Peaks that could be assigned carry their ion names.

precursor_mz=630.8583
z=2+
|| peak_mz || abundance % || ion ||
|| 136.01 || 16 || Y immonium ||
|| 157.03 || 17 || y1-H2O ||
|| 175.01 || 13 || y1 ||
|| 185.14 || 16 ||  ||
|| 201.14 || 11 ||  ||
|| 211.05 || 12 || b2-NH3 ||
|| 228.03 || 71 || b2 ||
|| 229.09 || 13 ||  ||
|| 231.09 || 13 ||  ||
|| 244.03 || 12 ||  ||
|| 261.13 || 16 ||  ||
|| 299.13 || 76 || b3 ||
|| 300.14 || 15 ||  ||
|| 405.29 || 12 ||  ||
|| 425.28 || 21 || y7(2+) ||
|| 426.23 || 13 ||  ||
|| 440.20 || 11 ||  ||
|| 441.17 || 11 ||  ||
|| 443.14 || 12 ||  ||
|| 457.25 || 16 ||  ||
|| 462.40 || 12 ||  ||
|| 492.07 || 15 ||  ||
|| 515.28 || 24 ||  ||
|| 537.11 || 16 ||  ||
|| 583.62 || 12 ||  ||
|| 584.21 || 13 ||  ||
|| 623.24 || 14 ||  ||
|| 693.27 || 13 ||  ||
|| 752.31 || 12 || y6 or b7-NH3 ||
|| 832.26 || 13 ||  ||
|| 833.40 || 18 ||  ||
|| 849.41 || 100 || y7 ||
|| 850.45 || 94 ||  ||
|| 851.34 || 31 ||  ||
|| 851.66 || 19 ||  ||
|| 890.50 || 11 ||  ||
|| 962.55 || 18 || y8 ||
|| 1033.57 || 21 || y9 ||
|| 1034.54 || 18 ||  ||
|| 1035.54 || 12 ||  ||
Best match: VQALPPYVFAR - firm, 99%
Molecular formula: C61H93N15O14
Theoretical neutral mass: 1259.7026 Da
Mass error: -0.5 ppm
Backbone bonds with an ion: 4 of 10
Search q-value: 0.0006
Protein match: Aminotransferase (Tery_1023, Q117C5)

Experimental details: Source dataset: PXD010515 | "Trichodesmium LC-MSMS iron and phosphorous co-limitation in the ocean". The sample was sourced from Trichodesmium erythraeum IMS101. The proteins were cleaved with trypsin. Mass spectrometer used: Orbitrap Fusion. Fragments were measured at unit resolution, so match them within 0.5 m/z.